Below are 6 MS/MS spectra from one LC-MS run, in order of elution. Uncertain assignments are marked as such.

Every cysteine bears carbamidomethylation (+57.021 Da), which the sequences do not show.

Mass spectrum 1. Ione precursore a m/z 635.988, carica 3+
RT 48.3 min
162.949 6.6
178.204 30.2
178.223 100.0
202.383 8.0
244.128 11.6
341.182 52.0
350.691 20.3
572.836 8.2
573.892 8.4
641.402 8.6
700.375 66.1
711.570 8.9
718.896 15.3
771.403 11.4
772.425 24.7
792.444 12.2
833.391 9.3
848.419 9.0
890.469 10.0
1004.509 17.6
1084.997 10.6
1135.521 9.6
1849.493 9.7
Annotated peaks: 700.375 = y6, 350.691 = y6^2+, 771.403 = y7, 890.469 = b6, 1004.509 = b7
What it could be:
1) LK(gg)EIYENMAPGENKR (prob. 0.90)

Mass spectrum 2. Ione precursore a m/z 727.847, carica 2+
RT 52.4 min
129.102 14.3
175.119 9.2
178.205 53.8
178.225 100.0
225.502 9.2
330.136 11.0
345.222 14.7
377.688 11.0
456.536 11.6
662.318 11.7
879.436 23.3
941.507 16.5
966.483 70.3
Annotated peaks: 175.119 = y1, 345.222 = y3, 879.436 = y7, 966.483 = y8
What it could be:
1) DMK(gg)SCQFVAVR (prob. 0.90)

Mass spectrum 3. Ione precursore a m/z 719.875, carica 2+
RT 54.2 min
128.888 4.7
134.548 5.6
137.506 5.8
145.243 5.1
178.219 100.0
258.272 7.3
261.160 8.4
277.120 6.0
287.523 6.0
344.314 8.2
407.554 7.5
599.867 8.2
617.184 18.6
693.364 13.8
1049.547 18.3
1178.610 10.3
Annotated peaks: 693.364 = y6, 1049.547 = y9, 1178.610 = y10, 261.160 = b2
What it could be:
1) LFEGGK(gg)GSVFQR (prob. 0.90)

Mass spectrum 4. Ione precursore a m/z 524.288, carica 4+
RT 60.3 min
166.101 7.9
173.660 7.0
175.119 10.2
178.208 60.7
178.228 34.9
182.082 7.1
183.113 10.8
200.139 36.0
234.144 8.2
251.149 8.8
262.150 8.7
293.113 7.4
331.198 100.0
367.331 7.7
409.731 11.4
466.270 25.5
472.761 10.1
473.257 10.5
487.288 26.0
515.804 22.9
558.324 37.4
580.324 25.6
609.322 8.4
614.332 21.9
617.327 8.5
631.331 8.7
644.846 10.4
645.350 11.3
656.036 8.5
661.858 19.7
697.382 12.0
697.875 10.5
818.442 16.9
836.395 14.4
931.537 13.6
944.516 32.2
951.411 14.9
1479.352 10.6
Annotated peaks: 234.144 = y2, 331.198 = y3, 166.101 = y3^2+, 487.288 = y5, 558.324 = y6, 944.516 = y9, 472.761 = y9^2+, 644.846 = y13^2+, 200.139 = a2, 645.350 = y13^2+ iso1
What it could be:
1) NLLHSLQSSGIGSK(gg)AGVPSK (prob. 0.90)

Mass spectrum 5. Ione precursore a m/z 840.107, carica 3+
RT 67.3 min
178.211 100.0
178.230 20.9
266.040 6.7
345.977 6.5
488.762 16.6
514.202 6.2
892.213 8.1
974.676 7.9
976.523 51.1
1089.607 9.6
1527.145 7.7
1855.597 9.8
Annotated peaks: 976.523 = y7, 488.762 = y7^2+, 1089.607 = y8
What it could be:
1) GIPHSASPVSPDGVQIPLK(gg)EYGR (prob. 0.60)

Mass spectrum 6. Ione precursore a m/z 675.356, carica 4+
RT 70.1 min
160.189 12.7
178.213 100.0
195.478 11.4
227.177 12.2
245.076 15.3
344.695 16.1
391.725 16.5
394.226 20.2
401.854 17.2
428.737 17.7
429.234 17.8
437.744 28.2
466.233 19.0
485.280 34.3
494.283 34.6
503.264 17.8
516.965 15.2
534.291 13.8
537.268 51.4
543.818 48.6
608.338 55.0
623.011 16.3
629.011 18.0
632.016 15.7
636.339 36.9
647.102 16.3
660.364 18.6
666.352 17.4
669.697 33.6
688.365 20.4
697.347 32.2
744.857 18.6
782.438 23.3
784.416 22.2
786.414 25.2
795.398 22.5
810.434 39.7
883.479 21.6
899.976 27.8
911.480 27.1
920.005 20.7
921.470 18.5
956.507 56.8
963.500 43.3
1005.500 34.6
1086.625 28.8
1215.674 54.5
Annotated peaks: 466.233 = y4, 537.268 = y5, 636.339 = y6, 744.857 = y13^2+, 784.416 = b7, 883.479 = b8, 688.365 = b18^3+, 795.398 = b15-NH3^2+
What it could be:
1) GLQKEEVVLLTHGDSVDK(gg)VADGFK (prob. 0.90)

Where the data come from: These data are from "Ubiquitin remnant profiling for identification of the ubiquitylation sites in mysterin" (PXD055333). The sample was prepared from Homo sapiens. Recorded for this sample: strain: HEK293T; material: cells; genotype: mysterin wild type overexpression; extract: K-ε-GG ubiquitin remnant peptide enrichment. The protease here was trypsin. Note that the data were acquired on Orbitrap Fusion Lumos with HCD fragmentation.